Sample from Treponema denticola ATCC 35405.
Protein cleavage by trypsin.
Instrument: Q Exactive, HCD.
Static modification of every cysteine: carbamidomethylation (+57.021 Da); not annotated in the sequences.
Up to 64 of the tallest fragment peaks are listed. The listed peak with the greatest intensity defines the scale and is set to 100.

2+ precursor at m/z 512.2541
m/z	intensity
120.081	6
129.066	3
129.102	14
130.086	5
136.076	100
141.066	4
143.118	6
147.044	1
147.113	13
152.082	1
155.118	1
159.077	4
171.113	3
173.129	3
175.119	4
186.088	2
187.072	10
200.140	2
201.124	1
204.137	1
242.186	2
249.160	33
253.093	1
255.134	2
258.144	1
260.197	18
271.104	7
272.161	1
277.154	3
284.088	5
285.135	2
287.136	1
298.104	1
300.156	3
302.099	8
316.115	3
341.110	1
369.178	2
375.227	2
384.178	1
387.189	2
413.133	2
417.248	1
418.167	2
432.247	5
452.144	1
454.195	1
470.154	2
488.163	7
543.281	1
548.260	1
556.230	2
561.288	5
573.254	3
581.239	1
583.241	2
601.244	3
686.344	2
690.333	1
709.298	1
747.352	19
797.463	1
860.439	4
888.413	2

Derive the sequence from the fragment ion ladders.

Precursor record: m/z 512.2541 | charge 2+ | neutral mass 1022.494 Da.

Take water plus a proton (19.018) as the start and read the y series from the C-terminus:
y1 147.113: +128.095 = K
y2 260.197: +113.084 = L/I
y3 375.227: +115.030 = D
y4 432.247: +57.020 = G
y5 561.288: +129.041 = E
y6 690.333: +129.045 = E
y7 747.352: +57.019 = G
y8 860.439: +113.087 = L/I
Going from the last y ion to the whole peptide (MH+): 163.06 = Y

The peptide YLGEEGDIK is the match, with a theoretical mass of 1022.492 Da. The ladders do not distinguish L from I.

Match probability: 99%
Assigned peaks:
Imm-Y 136.08
a2 249.16
y7 747.35
y2 260.20
y1-H2O 129.10
y1 147.11
int GE 187.07
int EGD 302.10
int LG-CO 143.12
y1-NH3 130.09
y5 561.29
y4 432.25
int EGD-H2O 284.09
int GE-CO 159.08
y8 860.44
int GEE 316.12
int LG 171.11
b2 277.15
int LGE 300.16
y2-H2O 242.19
y3 375.23
y5-H2O 543.28
y6 690.33
int GEE-H2O 298.10